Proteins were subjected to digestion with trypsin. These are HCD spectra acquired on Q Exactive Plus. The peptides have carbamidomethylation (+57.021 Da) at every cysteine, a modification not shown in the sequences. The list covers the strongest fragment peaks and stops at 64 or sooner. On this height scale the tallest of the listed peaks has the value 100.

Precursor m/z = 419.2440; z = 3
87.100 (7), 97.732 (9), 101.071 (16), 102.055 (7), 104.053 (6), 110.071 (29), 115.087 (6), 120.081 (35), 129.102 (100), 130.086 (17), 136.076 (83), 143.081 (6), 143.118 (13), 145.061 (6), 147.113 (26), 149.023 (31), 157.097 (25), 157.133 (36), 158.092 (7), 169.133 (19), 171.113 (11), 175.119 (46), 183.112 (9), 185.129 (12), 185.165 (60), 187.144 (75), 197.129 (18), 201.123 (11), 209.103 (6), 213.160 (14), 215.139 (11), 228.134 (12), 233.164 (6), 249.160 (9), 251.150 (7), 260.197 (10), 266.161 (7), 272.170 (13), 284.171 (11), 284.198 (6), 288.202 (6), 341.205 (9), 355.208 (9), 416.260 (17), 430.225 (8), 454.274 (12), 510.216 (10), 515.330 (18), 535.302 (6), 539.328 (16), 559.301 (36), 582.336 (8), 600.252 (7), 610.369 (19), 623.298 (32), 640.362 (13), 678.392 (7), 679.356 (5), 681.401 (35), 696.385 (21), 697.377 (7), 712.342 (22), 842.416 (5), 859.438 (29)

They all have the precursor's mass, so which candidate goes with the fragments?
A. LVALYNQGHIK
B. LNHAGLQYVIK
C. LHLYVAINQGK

A.

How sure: secure
Peak assignments: 101.07 is immonium Q; 110.07 is immonium H; 129.10 is y1-H2O; 130.09 is y1-NH3; 136.08 is immonium Y; 147.11 is y1; 185.17 is a2; 213.16 is b2; 260.20 is y2; 284.20 is b3; 430.23 is y7++; 454.27 is y4; 582.34 is y5; 679.36 is y6-NH3; 696.39 is y6; 842.42 is y7-NH3; 859.44 is y7